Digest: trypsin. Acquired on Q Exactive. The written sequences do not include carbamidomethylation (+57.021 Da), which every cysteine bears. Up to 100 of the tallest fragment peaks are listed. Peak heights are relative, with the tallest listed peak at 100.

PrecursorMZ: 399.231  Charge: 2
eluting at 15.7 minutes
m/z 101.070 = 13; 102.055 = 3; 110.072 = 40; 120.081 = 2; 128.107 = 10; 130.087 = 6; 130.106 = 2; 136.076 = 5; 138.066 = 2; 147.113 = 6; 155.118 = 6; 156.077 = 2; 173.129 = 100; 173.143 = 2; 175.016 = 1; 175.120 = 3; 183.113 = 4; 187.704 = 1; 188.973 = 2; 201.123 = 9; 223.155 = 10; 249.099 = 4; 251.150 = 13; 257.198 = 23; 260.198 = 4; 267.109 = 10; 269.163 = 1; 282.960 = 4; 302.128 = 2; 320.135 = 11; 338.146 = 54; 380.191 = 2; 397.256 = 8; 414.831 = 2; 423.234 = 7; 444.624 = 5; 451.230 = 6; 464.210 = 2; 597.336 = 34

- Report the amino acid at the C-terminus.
  K (lysine).

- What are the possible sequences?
  TVAEHLK (85%)

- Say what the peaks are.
  102.055  imm(E)
110.072  imm(H)
130.087  y1-NH3
147.113  y1
173.129  a2
183.113  b2-H2O
201.123  b2
223.155  internal HL-CO
249.099  internal EH-H2O
251.150  internal HL
260.198  y2
267.109  internal EH
320.135  internal AEH-H2O
338.146  internal AEH
380.191  internal EHL
397.256  y3
451.230  internal AEHL
597.336  y5

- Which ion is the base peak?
  m/z 173.129: a2, the first 2 residues (TV), charge 1+, minus CO.